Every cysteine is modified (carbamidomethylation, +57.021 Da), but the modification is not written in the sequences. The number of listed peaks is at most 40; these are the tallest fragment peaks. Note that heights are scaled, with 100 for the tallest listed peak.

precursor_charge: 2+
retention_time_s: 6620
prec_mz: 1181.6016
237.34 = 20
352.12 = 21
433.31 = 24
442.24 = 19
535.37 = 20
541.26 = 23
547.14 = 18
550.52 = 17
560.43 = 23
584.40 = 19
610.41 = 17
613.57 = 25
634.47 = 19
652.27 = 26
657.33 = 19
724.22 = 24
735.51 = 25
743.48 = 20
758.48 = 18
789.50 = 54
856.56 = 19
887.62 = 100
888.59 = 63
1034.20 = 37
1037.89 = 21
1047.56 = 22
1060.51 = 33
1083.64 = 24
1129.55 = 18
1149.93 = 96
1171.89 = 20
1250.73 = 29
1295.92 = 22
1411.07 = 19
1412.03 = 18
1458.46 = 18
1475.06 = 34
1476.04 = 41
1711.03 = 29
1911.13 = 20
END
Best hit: (pyro)-QLINTVHVDM(ox)LIVPLRDEEE (90%)
Chemical formula: C103H168N26O35S; Theoretical neutral mass: 2361.1886 Da; Precursor error: +0.0 ppm; Matched intensity: 30%; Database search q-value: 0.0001; Neutral mass: 2361.189 Da
Annotated peaks: 535.37 [b5-18], 634.47 [b6-18], 652.27 [b6], 789.50 [b7], 887.62 [y7], 1475.06 [y12], 1476.04 [b13], 1711.03 [y14], 1911.13 [y16]

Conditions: Protein cleavage by trypsin. For these spectra the fragmentation method was HCD. Expect fragment mass errors of up to 0.5 m/z.